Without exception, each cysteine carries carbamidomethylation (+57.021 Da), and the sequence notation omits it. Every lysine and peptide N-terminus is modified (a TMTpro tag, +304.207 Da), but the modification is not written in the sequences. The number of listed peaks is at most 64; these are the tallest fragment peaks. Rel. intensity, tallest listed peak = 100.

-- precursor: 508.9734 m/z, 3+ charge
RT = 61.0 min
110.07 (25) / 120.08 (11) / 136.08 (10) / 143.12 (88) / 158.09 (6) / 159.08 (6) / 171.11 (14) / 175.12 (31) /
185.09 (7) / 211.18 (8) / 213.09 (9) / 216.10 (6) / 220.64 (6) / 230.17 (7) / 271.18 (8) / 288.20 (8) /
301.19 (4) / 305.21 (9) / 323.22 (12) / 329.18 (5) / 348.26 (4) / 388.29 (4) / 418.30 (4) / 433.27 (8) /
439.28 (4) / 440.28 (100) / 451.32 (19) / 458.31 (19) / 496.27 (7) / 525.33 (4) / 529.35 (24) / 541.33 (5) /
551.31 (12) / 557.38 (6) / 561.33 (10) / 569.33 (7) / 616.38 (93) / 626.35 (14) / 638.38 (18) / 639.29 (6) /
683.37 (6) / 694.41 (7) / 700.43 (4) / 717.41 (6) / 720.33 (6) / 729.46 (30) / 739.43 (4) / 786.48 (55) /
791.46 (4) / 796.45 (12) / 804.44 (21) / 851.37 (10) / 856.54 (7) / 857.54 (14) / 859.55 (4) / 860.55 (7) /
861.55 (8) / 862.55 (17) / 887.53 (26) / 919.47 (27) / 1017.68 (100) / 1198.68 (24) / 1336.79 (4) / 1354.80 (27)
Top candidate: GIYTGLSAGLLR
Assignment confidence: high, 98%
Modified residues: only the fixed ones
Theoretical neutral mass: 1523.8996 Da
Precursor mass error: -0.8 ppm
Bond coverage: 8 of 11
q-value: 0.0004
Source protein: Mitochondrial 2-oxoglutarate/malate carrier protein (Slc25a11, P97700)
Organism: Rattus norvegicus
Observed mass: 1523.898 Da
Stretches of unproven order: G1-Y3, G9-L10
Ion assignments: 136.08 is imm(Y), 158.09 is y1-NH3, 175.12 is y1, 216.10 is SAG internal, 271.18 is y2-NH3, 288.20 is y2, 305.21 is intact tag, 329.18 is GLSA internal, 458.31 is y4, 529.35 is y5, 616.38 is y6, 638.38 is b3, 729.46 is y7, 739.43 is b4, 786.48 is y8, 796.45 is b5, 887.53 is y9

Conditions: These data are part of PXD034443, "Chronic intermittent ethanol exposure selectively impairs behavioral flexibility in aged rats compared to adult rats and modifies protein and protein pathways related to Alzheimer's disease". Taxon: Rattus norvegicus. Recorded for this sample: material: hippocampus; time: young adult (8 weeks old at start); tmt mix: ethanol gavage and water gavage rats; fraction: 19. enzyme=trypsin. The peptides were measured on Q Exactive HF.